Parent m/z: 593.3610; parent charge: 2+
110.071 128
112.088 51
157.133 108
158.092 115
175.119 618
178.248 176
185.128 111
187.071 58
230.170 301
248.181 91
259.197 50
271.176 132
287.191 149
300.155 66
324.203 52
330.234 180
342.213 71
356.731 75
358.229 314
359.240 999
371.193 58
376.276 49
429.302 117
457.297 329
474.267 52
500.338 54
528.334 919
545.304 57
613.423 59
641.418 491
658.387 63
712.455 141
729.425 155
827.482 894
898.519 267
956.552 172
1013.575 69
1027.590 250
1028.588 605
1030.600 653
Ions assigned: 175.12: y1+, 359.24: y3+, 474.27: y4+, 545.30: y5+, 658.39: y6+, 729.43: y7+, 287.19: b1+, 358.23: b2+, 457.30: b3+, 528.33: b4+, 641.42: b5+, 712.46: b6+, 827.48: b7+, 898.52: b8+, 158.09: y1-NH3+, 271.18: y2-NH3+, 342.21: y3-NH3+, 259.20: a1+, 330.23: a2+, 429.30: a3+, 500.34: a4+, 613.42: a5+, 157.13: int AI-CO, 185.13: int AI, 187.07: int AD, 300.16: int IAD, 371.19: int AIAD, 112.09: imm(R-NH3), 230.17: tag ion
Proposed sequence: (tmt)-GAVAIADAIR 0.99
Formula: C49[13C]4H93N14[15N]O15; Calculated mass: 1184.7080 Da; Bond coverage: 9 of 9; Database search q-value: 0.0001; Organism: Homo sapiens; Order taken from the database: none

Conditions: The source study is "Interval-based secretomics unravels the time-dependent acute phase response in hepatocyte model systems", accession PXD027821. Source species: Homo sapiens. The sample: material: secretome (cell culture supernatant). The protease here was trypsin. The mass spectrometer used for acquisition was Q Exactive.